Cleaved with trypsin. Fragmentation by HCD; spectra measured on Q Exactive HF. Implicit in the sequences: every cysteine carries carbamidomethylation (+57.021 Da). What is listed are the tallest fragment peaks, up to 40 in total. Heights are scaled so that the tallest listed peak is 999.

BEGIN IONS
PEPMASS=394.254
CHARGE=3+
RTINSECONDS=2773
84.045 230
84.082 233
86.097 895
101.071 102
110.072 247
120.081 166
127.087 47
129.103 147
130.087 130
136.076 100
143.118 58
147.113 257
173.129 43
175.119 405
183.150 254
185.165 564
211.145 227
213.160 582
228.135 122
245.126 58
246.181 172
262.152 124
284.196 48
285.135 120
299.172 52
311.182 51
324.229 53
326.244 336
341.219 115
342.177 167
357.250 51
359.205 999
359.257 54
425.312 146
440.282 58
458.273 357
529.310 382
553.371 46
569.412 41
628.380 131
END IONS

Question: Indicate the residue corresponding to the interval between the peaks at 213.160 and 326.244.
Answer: Difference 113.084, in line with leucine or isoleucine (L/I) (residue mass 113.084).

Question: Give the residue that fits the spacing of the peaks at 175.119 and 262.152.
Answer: The gap comes to 87.033. The residue that fits is serine (S), residue mass 87.032.

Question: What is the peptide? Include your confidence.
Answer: IVLVQVAVPSR (99%)

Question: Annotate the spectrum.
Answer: immonium Q-NH3 = 84.045, immonium L/I = 86.097, immonium Q = 101.071, y1 = 175.119, a2 = 185.165, b2 = 213.160, internal VQ = 228.135, y2-NH3 = 245.126, y2 = 262.152, internal QVA = 299.172, b3 = 326.244, internal LVQ = 341.219, y3-NH3 = 342.177, y3 = 359.205, b4 = 425.312, y4 = 458.273, y5 = 529.310, b5 = 553.371, y6 = 628.380